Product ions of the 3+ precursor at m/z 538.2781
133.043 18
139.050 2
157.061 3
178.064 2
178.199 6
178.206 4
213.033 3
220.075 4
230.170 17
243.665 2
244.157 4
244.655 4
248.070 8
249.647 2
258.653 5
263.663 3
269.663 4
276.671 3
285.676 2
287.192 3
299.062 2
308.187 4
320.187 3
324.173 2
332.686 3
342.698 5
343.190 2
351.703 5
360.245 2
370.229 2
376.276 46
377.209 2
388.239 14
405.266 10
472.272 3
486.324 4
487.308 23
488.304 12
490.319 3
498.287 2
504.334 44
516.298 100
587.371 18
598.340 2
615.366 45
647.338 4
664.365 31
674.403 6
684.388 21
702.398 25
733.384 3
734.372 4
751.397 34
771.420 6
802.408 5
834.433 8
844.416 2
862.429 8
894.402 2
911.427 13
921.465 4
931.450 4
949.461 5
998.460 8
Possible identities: {"[+229.1629]-GTQVSC[+57.0215]SC[+57.0215]QK[+229.1629]": "near certain, 99%"}
Formula: C59[13C]8H115N17[15N]2O22S2; Calculated monoisotopic mass: 1611.8115 Da; Matched intensity: 85%; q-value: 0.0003; Organism: Mus musculus; Residues the ladder does not order: none
Annotation:
376.28	y1
504.33	y2
664.37	y3
332.69	y3 2+
751.40	y4
911.43	y5
998.46	y6
287.19	b1
388.24	b2
516.30	b3
615.37	b4
702.40	b5
862.43	b6
949.46	b7
486.32	y2-H2O
487.31	y2-NH3
244.16	y2-NH3 2+
647.34	y3-NH3
324.17	y3-NH3 2+
733.38	y4-H2O
734.37	y4-NH3
894.40	y5-NH3
370.23	b2-H2O
498.29	b3-H2O
598.34	b4-NH3
684.39	b5-H2O
844.42	b6-H2O
931.45	b7-H2O
360.25	a2
488.30	a3
587.37	a4
674.40	a5
834.43	a6
921.47	a7
220.08	int. SC[+57.0215]-CO
248.07	int. SC[+57.0215]
133.04	C(cam) immonium
230.17	whole tag

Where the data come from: Source organism: Mus musculus. Sample conditions: run type: fraction series; material: liver; genotype: Hlcs floxed; time: 24 h fasted; tmt mix: eGFP-injected control and iCre-injected Hlcs liver knockout; fraction: 14. Digestion protease: trypsin. Fragment spectra were generated by HCD and measured on Orbitrap Fusion Lumos.